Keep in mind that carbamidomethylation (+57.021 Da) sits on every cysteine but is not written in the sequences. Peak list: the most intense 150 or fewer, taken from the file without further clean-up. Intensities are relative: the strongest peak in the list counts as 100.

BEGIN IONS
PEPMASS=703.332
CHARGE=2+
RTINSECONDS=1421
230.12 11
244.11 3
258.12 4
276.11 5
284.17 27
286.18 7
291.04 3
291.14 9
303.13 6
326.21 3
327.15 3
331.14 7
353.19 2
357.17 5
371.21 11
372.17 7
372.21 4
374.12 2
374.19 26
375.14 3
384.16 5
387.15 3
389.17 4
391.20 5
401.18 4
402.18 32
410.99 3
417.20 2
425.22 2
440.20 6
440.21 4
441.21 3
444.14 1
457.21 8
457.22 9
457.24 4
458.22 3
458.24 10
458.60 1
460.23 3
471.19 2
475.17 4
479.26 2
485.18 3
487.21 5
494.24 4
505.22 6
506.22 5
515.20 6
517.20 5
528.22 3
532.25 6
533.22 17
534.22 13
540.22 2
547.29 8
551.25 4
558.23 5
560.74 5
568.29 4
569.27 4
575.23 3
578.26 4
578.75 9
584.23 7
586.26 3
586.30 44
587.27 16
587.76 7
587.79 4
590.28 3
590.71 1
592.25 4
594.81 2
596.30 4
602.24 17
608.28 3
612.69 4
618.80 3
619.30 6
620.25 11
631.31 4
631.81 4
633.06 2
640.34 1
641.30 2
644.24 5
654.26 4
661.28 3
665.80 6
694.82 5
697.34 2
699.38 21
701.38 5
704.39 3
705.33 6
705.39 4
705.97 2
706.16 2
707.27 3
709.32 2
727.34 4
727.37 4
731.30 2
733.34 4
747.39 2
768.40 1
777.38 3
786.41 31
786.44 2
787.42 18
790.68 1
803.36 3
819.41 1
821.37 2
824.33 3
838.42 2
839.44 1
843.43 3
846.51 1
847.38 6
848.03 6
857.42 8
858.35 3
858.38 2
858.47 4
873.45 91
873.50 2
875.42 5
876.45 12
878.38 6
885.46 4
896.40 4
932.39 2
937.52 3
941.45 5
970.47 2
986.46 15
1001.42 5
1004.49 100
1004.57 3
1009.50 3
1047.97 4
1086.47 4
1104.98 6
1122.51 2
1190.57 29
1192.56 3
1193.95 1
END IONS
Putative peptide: SGAWMSSLQSSHK, probability 99%
Modified residues: none | Formula: C59H92N18O20S | Monoisotopic mass: 1404.6456 Da | Explained intensity: 51% | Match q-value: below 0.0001 | Taxon: Brucella abortus | Measured neutral mass: 1404.649 Da | Stretches of unproven order: S1-G2, H12-K13
Labelled peaks: 284.17 = y(2) +HK, 371.21 = y(3) +S, 458.24 = y(4) +S, 586.30 = y(5) +Q, 699.38 = y(6) +L, 786.41 = y(7) +S, 873.45 = y(8) +S, 1004.49 = y(9) +M, 1190.57 = y(10) +W, 631.31 = y(11)++ +A, 402.18 = b(4), 533.22 = b(5) +M, 620.25 = b(6) +S, 353.19 = y(3)-H2O, 568.29 = y(5)-H2O, 569.27 = y(5)-NH3, 768.40 = y(7)-H2O, 587.27 = y(10)-NH3++, 515.20 = b(5)-H2O, 602.24 = b(6)-H2O, 374.19 = a(4), 592.25 = a(6), 694.82 = p-NH3++, 389.17 = int. AWM, 631.81 = y(11)++ 13C, 787.42 = y(7) 13C

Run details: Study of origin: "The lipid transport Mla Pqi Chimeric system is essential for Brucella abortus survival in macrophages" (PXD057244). The analysed material came from Brucella abortus. Sample details: material: cell lysate; extract: Strep-tag affinity pull-down of MpcA (MagStrep XT beads). Digestion enzyme: trypsin. Mass spectrometer used: timsTOF Pro.